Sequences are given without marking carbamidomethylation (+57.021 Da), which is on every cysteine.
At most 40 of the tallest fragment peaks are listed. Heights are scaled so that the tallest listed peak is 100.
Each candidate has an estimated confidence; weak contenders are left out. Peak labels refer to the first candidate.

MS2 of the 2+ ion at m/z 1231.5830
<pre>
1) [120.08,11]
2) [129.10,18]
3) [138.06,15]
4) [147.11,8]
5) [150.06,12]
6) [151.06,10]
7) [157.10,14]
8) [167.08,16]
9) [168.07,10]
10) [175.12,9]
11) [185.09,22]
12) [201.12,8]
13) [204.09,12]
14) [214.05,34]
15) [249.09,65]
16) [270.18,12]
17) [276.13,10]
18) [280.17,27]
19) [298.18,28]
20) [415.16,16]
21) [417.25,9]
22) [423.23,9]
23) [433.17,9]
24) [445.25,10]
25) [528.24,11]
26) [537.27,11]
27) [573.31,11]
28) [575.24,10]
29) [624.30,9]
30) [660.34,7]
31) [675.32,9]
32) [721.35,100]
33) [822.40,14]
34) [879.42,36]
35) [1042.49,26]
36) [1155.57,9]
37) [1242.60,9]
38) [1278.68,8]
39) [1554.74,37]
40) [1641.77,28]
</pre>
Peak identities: immonium F = 120.08 | y1-H2O = 129.10 | y1 = 147.11 | b2-CH4SO = 185.09 | internal SI = 201.12 | b2 = 249.09 | internal FQ = 276.13 | internal PSI-H2O = 280.17 | internal PSI = 298.18 | b4-H2O = 415.16 | y3 = 423.23 | b4 = 433.17 | internal PSIF = 445.25 | b5-H2O = 528.24 | y4 = 537.27 | internal PSIFQ = 573.31 | internal PSNFE = 575.24 | y5 = 624.30 | internal PSIFQS = 660.34 | b6-H2O = 675.32 | y6 = 721.35 | y7 = 822.40 | y8 = 879.42 | y9 = 1042.49 | y10 = 1155.57 | y11 = 1242.60 | y14 = 1554.74 | y15 = 1641.77
Proposed peptide: TM[Oxidation]PSIFQSPTNSLYGTPSNFEK
Conf.: very high
Mods: oxidation on M2
Calculated monoisotopic mass: 2461.1471 Da
Cleavages seen: 14 of 21
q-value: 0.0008
Measured neutral mass: 2461.151 Da

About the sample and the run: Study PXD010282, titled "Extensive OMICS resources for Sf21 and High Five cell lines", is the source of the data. Organisms in this study: Spodoptera frugiperda and Trichoplusia ni. Experimental condition: strain: Sf21; material: cells; extract: tryptic peptides, high pH reversed-phase prefractionated; method: MaxQuant Andromeda peak list, HCD FTMS. The proteins had been digested by trypsin. The peak lists were processed by MaxQuant, which moves fragments of known charge to their 1+ m/z.